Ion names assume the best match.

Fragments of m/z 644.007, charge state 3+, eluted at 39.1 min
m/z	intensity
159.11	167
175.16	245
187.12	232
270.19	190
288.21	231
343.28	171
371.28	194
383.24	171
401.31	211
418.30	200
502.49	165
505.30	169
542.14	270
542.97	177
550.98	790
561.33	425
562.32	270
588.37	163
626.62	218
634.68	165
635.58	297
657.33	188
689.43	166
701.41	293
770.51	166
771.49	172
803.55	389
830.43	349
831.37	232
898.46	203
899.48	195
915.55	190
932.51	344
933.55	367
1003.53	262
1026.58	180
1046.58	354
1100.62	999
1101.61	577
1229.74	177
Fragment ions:
175.16	y1 +R
288.21	y2 +L
401.31	y3 +L
561.33	y4 +C(cam)
689.43	y5 +K
803.55	y6 +N
932.51	y7 +E
1003.53	y8 +A
502.49	y8++
1100.62	y9 +P
550.98	y9++
1229.74	y10 +E
588.37	b6
701.41	b7 +L
830.43	b8 +E
270.19	y2-H2O
383.24	y3-H2O
915.55	y7-NH3
831.37	b8 13C
1101.61	y9 13C
Call: KSSVEGLEPAENKC(cam)LLR
Confidence in the match: confident, 99%
Mods: carbamidomethylation on C14
Chemical formula: C81H140N24O28S
Monoisotopic mass: 1928.9990 Da
Explained intensity: 60%
Taxon: Mus musculus
Neutral mass: 1928.999 Da
Stretches of unproven order: K1-G6

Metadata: The specimen is from Mus musculus. The peptides come from proteins digested with trypsin. The fragment scans are low resolution (about ±0.5 m/z).